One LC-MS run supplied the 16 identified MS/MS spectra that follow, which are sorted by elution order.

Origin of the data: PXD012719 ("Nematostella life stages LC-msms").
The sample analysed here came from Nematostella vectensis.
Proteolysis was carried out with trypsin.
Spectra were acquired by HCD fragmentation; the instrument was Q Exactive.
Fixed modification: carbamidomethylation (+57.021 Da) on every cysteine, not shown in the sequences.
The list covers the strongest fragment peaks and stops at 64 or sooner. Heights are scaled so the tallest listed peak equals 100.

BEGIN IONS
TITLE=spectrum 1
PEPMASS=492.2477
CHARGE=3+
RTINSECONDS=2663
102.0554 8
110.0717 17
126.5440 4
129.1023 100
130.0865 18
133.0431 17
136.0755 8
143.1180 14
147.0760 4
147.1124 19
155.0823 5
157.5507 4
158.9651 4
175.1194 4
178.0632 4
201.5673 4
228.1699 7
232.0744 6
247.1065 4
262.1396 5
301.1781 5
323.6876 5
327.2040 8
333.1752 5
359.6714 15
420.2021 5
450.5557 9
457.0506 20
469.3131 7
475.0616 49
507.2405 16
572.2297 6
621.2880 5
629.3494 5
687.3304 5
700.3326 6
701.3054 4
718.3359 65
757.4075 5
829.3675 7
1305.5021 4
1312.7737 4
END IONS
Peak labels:
129.10,y1-H2O
130.09,y1-NH3
133.04,immonium C(cam)
147.11,y1
228.17,b2
262.14,y2
333.18,y3
359.67,y7 2+
420.20,y4
469.31,b5
507.24,y5
572.23,internal PNSSAD
621.29,y6
629.35,b6
700.33,y7-H2O
701.31,y7-NH3
718.34,y7
757.41,b7
829.37,y8-NH3
Putative peptide: VKAVACQPNSSADK, 99%

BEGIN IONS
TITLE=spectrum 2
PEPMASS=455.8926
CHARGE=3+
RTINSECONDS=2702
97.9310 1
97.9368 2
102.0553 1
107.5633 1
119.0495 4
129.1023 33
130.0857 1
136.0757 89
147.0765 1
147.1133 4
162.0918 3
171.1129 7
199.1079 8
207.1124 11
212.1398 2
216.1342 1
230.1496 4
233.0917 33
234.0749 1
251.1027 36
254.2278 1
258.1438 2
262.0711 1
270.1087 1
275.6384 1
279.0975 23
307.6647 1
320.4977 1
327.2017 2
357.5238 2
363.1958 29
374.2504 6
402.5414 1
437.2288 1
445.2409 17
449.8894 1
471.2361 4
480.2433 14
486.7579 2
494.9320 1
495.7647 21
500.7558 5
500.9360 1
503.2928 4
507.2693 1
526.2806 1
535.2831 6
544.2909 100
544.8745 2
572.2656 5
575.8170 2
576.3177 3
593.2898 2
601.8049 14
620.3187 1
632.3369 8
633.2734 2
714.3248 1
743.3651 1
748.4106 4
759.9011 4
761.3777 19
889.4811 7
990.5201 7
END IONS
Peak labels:
102.06,immonium E
129.10,y1-H2O
130.09,y1-NH3
136.08,immonium Y
147.11,y1
171.11,internal PT-CO
199.11,internal PT
212.14,internal TK-H2O
230.15,internal TK
251.10,a2
258.14,internal KE
279.10,b2
307.66,y5-H2O 2+
327.20,internal PTK
363.20,y9 3+
374.25,y3
445.24,y7 2+
449.89,p-H2O 3+
486.76,y8-H2O 2+
495.76,y8 2+
503.29,y4
535.28,y9-H2O 2+
544.29,y9 2+
593.29,y10-NH3 2+
601.80,y10 2+
632.34,y5
743.37,y6-H2O
761.38,y6
889.48,y7
990.52,y8
Putative peptide: YDPTKEEEARK, 99%

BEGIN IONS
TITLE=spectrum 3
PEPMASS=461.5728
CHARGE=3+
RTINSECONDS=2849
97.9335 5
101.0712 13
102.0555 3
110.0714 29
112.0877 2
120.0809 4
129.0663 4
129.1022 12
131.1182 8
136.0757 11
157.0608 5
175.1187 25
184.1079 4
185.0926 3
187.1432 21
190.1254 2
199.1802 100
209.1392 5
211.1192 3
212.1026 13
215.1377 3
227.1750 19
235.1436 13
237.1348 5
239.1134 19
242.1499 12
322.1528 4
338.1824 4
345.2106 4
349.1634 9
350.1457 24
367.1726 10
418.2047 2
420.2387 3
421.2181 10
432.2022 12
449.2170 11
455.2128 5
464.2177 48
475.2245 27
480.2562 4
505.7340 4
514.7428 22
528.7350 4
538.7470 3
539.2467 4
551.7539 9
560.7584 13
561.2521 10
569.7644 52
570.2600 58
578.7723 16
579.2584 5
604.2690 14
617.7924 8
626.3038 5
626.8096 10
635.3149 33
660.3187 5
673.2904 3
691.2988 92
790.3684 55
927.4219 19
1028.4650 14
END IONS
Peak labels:
101.07,immonium Q
102.06,immonium E
110.07,immonium H
112.09,immonium R-NH3
175.12,y1
199.18,a2
209.14,internal HV-CO
211.12,internal TH-CO
227.18,b2
237.13,internal HV
239.11,internal TH
242.15,internal LQ
338.18,internal THV
349.16,internal QTH-H2O
367.17,internal QTH
418.20,y3
455.21,y8-H2O 2+
464.22,y8 2+
475.22,y4
480.26,internal LQTH
505.73,y9-H2O 2+
514.74,y9 2+
569.76,y10-H2O 2+
570.26,y10-NH3 2+
578.77,y10 2+
604.27,y5
626.30,y11-H2O 2+
635.31,y11 2+
673.29,y6-H2O
691.30,y6
790.37,y7
927.42,y8
1028.47,y9
Putative peptide: LLQTHVSEGNER, 99%

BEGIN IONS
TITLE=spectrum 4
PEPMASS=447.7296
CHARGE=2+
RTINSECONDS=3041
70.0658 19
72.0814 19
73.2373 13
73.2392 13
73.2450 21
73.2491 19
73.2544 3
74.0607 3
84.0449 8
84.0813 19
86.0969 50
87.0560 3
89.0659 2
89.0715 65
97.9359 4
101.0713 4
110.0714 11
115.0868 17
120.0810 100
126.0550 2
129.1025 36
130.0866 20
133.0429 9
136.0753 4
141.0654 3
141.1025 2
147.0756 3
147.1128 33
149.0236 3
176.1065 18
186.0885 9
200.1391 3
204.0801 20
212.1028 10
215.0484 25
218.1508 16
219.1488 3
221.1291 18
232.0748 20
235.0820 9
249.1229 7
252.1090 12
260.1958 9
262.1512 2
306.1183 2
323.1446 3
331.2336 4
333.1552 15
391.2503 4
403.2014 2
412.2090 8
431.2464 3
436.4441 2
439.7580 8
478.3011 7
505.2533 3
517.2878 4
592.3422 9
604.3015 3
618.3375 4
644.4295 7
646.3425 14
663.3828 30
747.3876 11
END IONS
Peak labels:
84.08,immonium K-NH3
86.10,immonium L/I
87.06,immonium N
120.08,immonium F
129.10,y1-H2O
130.09,y1-NH3
133.04,immonium C(cam)
147.11,y1
200.14,y2-H2O
204.08,a2
218.15,y2
232.07,b2
331.23,y3
333.16,internal ANF
412.21,y7 2+
478.30,y4
592.34,y5
663.38,y6
Putative peptide: ACANFIAK, 99%

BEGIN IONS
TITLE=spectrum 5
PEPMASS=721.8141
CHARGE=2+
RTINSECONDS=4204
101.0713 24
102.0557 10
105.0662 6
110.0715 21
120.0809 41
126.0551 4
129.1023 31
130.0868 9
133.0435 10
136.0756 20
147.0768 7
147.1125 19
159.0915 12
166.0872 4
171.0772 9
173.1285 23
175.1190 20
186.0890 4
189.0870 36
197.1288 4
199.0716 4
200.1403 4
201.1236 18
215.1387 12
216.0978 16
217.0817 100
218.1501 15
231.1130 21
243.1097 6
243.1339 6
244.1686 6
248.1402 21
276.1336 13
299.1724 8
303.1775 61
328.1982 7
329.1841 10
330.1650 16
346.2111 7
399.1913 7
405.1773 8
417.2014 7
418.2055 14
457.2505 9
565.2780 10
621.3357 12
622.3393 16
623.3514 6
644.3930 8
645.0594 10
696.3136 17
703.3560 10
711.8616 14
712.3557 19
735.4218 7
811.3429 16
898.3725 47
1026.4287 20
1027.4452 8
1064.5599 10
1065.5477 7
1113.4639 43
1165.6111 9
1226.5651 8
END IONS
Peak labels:
101.07,immonium Q
102.06,immonium E
120.08,immonium F
173.13,internal LS-CO
175.12,y1
189.09,a2
199.07,b2-H2O
201.12,internal LS
215.14,internal EL-CO
216.10,internal SQ
217.08,b2
243.13,internal EL
303.18,y2
329.18,internal LSQ
330.17,b3
399.19,b4-H2O
417.20,b4
418.21,y3
565.28,y4
696.31,y5
811.34,y6
898.37,y7
1026.43,y8
1113.46,y9
1226.57,y10
Putative peptide: SELSQSDMFDQR, 99%

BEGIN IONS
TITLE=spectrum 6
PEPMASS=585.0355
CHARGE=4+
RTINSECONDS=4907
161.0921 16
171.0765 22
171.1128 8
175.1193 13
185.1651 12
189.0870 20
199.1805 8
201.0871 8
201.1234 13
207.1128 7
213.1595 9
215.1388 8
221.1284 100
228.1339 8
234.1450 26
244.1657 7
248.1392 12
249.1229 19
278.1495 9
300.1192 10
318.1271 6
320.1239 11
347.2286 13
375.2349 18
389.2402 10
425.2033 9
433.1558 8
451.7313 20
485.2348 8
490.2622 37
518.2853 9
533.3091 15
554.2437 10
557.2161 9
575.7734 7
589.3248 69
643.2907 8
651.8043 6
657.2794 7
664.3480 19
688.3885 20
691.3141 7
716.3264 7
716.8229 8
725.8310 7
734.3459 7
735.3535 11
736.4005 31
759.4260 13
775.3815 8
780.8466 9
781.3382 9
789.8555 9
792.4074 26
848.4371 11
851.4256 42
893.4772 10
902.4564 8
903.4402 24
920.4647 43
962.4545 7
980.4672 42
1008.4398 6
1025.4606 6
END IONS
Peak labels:
389.24,y3
518.29,y4
589.32,y5
651.80,b12-H2O 2+
688.39,y6
716.33,b13-H2O 2+
716.82,b13-NH3 2+
759.43,y7
780.85,b14-H2O 2+
781.34,b14-NH3 2+
789.86,b14 2+
848.44,y15 2+
1008.44,b9-NH3
1025.46,b9
Putative peptide: QSHMTGVHFPPTEEAVAELEK, 90%

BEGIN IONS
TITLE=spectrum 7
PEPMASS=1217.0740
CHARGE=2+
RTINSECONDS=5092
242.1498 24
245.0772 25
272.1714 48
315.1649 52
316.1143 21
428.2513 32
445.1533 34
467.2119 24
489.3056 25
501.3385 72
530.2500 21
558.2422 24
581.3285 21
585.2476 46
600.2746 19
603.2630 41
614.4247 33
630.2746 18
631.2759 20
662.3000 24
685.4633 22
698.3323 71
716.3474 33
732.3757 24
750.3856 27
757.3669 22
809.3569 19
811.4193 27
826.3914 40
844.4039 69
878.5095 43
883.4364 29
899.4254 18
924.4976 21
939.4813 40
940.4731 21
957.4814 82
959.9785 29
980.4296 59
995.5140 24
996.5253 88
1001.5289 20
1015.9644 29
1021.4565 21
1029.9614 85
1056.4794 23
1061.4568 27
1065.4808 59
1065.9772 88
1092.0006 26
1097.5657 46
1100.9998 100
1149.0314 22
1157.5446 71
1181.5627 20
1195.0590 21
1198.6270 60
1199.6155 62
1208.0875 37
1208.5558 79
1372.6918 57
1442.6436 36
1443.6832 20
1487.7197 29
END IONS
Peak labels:
662.30,b5
809.36,b6
878.51,y7
959.98,y15 2+
1015.96,y16-NH3 2+
1061.46,b8
1157.54,y18-H2O 2+
1208.09,p-H2O 2+
1208.56,p-NH3 2+
1372.69,y11
1487.72,y12
Putative peptide: TFHEFFHDHQNDSLNLLYR, 90%

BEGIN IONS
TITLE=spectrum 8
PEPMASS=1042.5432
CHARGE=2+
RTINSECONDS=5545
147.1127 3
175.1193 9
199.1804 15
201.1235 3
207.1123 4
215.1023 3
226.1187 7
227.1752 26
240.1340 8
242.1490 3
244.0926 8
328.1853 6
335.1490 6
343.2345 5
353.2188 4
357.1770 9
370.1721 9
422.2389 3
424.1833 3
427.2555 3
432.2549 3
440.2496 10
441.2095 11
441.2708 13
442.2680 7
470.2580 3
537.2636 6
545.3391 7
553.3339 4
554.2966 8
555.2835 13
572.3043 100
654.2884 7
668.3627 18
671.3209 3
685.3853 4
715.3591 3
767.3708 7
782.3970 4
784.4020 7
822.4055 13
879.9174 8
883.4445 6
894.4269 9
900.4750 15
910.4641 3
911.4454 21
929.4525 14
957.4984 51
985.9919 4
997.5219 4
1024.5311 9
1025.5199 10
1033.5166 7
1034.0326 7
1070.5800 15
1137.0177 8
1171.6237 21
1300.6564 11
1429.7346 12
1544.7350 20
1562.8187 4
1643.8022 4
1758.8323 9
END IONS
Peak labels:
175.12,y1
199.18,a2
215.10,internal VD
227.18,b2
328.19,internal LVD
427.26,internal LVDV
432.25,y3
441.27,b4
545.34,y4
715.36,y12 2+
784.40,b7
822.41,y14 2+
879.92,y15 2+
883.44,y7-NH3
900.48,y7
929.45,y16 2+
957.50,y8
985.99,y17 2+
1034.03,p-NH3 2+
1070.58,y9
1171.62,y10
1300.66,y11
1544.74,y13
1643.80,y14
1758.83,y15
Putative peptide: LLVDVDEETLGPEELKER, 99%

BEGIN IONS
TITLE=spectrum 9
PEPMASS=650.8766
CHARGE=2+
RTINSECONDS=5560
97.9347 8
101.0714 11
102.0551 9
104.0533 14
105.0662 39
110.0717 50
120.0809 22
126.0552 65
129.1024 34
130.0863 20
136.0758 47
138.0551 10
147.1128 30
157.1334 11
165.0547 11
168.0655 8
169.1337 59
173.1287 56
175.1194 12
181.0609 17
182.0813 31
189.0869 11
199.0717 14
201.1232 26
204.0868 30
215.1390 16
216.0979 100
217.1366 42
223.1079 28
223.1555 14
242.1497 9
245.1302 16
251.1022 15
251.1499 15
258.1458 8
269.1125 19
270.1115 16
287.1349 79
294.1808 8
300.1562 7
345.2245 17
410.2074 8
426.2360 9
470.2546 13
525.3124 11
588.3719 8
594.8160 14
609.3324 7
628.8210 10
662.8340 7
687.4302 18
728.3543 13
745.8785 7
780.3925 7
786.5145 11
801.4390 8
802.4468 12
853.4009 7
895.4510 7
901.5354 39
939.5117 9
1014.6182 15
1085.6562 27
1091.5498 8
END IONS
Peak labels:
101.07,immonium Q
129.10,y1-H2O
130.09,y1-NH3
147.11,y1
199.07,b2-NH3
216.10,b2
270.11,b3-NH3
287.13,b3
300.16,internal AID
588.37,y5
786.51,y7
901.54,y8
1014.62,y9
1085.66,y10
Putative peptide: SQAIDVVTQIVK, 99%

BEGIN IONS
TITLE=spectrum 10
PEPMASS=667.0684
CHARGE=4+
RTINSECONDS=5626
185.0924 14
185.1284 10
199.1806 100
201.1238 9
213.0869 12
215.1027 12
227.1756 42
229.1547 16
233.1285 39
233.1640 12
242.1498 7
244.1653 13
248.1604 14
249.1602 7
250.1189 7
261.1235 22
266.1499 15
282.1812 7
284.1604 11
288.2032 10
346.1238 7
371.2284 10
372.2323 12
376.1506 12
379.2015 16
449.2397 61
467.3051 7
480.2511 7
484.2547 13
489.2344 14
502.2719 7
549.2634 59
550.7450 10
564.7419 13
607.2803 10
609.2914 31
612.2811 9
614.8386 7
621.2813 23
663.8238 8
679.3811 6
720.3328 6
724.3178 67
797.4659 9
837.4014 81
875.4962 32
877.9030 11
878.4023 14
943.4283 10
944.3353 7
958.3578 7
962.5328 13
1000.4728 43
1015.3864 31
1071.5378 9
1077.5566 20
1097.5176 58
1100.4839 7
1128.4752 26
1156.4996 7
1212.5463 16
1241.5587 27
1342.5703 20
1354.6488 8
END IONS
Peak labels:
185.09,internal DP-CO
185.13,internal IA
199.18,a2
213.09,internal DP
215.10,internal VD
227.18,b2
233.13,internal PY-CO
242.15,internal AGL
248.16,y2
261.12,internal PY
346.12,internal DTE
376.15,internal DPY
379.20,y3
489.23,internal DPYL
549.26,y9 2+
609.29,y5
612.28,b13-H2O 2+
621.28,b13 2+
724.32,y6
837.40,y7
1000.47,y8
1097.52,y9
1212.55,y10
1241.56,b13
1354.65,b14
Putative peptide: LIADGSTHCGTAGLVDPYLDTEMTK, 90%

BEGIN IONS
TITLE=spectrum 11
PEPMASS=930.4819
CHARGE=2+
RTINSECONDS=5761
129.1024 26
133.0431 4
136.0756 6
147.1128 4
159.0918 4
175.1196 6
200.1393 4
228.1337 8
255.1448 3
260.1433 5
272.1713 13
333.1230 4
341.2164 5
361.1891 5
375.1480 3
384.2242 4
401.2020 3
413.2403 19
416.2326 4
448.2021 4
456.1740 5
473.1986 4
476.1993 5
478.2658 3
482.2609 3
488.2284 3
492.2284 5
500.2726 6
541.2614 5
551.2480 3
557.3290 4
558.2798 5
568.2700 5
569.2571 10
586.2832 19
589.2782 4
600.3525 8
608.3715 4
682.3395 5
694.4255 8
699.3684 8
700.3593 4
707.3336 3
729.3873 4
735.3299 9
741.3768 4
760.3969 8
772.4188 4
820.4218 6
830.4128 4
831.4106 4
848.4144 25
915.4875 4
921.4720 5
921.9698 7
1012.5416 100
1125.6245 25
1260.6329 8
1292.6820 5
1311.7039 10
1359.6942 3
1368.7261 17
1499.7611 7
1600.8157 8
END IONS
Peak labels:
159.09,immonium W
175.12,y1
200.14,internal NI-CO
228.13,internal NI
255.14,y2-NH3
260.14,b2
272.17,y2
361.19,b3
375.15,internal MGW
476.20,internal TMGW
488.23,internal MGWL
492.23,b4
707.33,a6
729.39,y6
735.33,b6
741.38,y13-H2O 2+
820.42,a7
848.41,b7
915.49,y8
921.47,p-H2O 2+
921.97,p-NH3 2+
1012.54,y9
1125.62,y10
1311.70,y11
1368.73,y12
1499.76,y13
1600.82,y14
Putative peptide: KMTMGWLPSVETNIPR, 99%

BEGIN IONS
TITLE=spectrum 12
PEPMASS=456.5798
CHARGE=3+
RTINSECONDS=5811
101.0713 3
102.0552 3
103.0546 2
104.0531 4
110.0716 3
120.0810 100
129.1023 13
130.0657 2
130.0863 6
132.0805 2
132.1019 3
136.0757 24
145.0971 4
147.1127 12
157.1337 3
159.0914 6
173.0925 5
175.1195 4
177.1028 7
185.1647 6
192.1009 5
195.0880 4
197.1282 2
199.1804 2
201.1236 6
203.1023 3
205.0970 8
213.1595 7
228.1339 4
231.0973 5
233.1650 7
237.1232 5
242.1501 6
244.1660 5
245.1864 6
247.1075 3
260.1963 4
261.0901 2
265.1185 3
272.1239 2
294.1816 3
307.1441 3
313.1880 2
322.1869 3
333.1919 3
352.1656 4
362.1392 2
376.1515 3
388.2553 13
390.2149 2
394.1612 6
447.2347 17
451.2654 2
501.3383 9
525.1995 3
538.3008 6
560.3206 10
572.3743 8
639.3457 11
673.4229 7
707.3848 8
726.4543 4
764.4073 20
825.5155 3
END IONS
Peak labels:
102.06,immonium E
104.05,immonium M
129.10,y1-H2O
130.09,y1-NH3
136.08,immonium Y
147.11,y1
237.12,a2
242.15,internal AIG
247.11,b2-H2O
260.20,y2
265.12,b2
313.19,internal AIGA
362.14,internal TEM
376.15,b3-H2O
388.26,y4
394.16,b3
501.34,y5
525.20,b4
572.37,y6
673.42,y7
726.45,y8-H2O
825.52,y9-H2O
Putative peptide: YTEMVATAIGALK, 99%

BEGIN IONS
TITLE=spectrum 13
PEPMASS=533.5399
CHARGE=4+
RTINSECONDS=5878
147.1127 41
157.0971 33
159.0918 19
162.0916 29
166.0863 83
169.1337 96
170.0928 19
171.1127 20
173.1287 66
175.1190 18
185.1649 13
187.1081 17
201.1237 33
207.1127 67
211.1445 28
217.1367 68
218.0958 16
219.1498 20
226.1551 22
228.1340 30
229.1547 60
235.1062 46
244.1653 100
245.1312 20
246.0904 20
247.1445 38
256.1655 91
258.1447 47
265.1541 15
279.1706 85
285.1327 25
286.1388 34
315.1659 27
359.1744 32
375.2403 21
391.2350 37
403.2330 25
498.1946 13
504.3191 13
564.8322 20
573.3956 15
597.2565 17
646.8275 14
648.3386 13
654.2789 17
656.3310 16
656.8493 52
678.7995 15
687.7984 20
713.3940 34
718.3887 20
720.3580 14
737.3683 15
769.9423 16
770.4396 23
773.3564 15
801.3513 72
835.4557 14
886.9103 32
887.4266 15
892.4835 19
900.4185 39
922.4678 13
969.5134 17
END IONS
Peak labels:
147.11,y1
207.11,a2
226.16,y2-H2O
235.11,b2
244.17,y2
315.17,internal SIN
359.17,internal INM
391.24,y3
504.32,y4
648.34,y11-NH3 2+
656.85,y11 2+
713.39,y12 2+
769.94,y13 2+
770.44,y13 2+ isotope
835.46,y14 2+
892.48,y15 2+
969.51,y8
Putative peptide: FSINMLITNKDNHVIFPK, 99%

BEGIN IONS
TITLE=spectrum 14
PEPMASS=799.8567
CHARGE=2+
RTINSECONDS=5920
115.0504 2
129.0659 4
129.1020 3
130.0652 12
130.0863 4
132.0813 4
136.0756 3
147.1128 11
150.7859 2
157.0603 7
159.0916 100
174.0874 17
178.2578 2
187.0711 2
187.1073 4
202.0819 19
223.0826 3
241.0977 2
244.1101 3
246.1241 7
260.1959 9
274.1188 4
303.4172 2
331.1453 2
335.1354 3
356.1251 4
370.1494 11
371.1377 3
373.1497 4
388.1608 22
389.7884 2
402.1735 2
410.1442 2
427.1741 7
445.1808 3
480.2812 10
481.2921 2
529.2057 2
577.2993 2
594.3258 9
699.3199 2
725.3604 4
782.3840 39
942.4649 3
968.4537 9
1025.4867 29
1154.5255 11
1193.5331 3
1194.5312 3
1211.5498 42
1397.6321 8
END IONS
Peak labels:
129.10,y1-H2O
130.09,y1-NH3
136.08,immonium Y
147.11,y1
159.09,immonium W
174.09,a2
187.07,internal GE
202.08,b2
246.12,internal SW-CO
260.20,y2
274.12,internal SW
335.14,internal NGY
370.15,b3-H2O
371.14,b3-NH3
373.15,internal WGE
388.16,b3
427.17,b4-H2O
445.18,b4
480.28,y4
577.30,y5-NH3
594.33,y5
699.32,y12 2+
725.36,y6
782.38,y7
968.45,y8
1025.49,y9
1154.53,y10
1193.53,y11-H2O
1194.53,y11-NH3
1211.55,y11
1397.63,y12
Putative peptide: NSWGEGWGMNGYIK, 99%

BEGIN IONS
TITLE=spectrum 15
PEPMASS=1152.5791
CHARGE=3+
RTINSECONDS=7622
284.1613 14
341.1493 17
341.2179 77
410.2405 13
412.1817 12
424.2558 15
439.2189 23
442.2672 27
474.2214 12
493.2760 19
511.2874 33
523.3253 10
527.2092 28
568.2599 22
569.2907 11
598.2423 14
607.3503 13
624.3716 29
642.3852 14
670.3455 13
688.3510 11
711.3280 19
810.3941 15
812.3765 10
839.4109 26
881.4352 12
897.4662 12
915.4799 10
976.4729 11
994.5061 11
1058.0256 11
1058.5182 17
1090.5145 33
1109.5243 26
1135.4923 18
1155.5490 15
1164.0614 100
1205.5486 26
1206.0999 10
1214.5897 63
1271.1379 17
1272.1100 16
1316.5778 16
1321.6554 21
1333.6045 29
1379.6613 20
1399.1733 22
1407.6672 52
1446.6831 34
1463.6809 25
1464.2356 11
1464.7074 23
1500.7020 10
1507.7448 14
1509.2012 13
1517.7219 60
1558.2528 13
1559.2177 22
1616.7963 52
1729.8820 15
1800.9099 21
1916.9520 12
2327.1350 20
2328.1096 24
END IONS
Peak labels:
341.22,b3
412.18,internal PDQA
424.26,b4-H2O
439.22,y3
442.27,b4
511.29,b5-H2O
527.21,internal PDQAD
568.26,y4
624.37,b6-H2O
642.39,b6
839.41,y7
897.47,b9-H2O
915.48,b9
976.47,y8
1058.03,y19 2+
1058.52,y19 2+ isotope
1090.51,y9
1155.55,y21-NH3 2+
1164.06,y21 2+
1205.55,y10
1214.59,y22 2+
1271.14,y23 2+
1316.58,y11-NH3
1321.66,y24 2+
1333.60,y11
1379.66,b27-NH3 2+
1399.17,y26-NH3 2+
1407.67,y26 2+
1446.68,y12
1464.24,y27 2+
1500.70,y13-NH3
1507.74,y28 2+
1517.72,y13
1558.25,y29 2+
1616.80,y14
1729.88,y15
1800.91,y16
2327.14,y21
Putative peptide: NLLTSLGDTLTPDQADAIVALQDNHGTIEYEK, 99%

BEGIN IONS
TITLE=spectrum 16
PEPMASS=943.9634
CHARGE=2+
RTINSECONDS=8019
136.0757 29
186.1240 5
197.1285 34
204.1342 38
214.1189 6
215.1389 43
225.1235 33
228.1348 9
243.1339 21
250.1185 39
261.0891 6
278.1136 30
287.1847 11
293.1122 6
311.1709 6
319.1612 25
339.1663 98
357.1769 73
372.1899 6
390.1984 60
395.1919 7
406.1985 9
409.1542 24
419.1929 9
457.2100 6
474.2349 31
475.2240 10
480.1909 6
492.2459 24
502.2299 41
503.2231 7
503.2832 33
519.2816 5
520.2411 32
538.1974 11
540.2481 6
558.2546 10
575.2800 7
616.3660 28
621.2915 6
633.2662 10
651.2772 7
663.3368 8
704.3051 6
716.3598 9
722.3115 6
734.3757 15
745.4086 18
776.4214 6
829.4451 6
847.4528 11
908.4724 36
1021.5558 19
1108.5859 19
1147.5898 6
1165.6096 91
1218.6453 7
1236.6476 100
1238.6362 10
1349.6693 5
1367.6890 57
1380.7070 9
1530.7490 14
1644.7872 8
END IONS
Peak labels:
136.08,immonium Y
186.12,y2-H2O
204.13,y2
215.14,a2
225.12,b2-H2O
228.13,internal IN
243.13,b2
250.12,internal NY-CO
278.11,internal NY
293.11,internal YE
319.16,y3
339.17,b3-H2O
357.18,b3
372.19,y4-H2O
390.20,y4
406.20,internal LYE
409.15,internal NYM
480.19,internal NYMA
492.25,a4
502.23,b4-H2O
503.28,y5
519.28,internal LYEL
520.24,b4
616.37,y6
633.27,b5-H2O
651.28,b5
704.31,b6-H2O
722.31,b6
745.41,y7
908.47,y8
1021.56,y9
1108.59,y10
1147.59,y11-H2O
1165.61,y11
1218.65,y12-H2O
1236.65,y12
1349.67,y13-H2O
1367.69,y13
1530.75,y14
1644.79,y15
Putative peptide: EINYMAGSLYELIADGK, 99%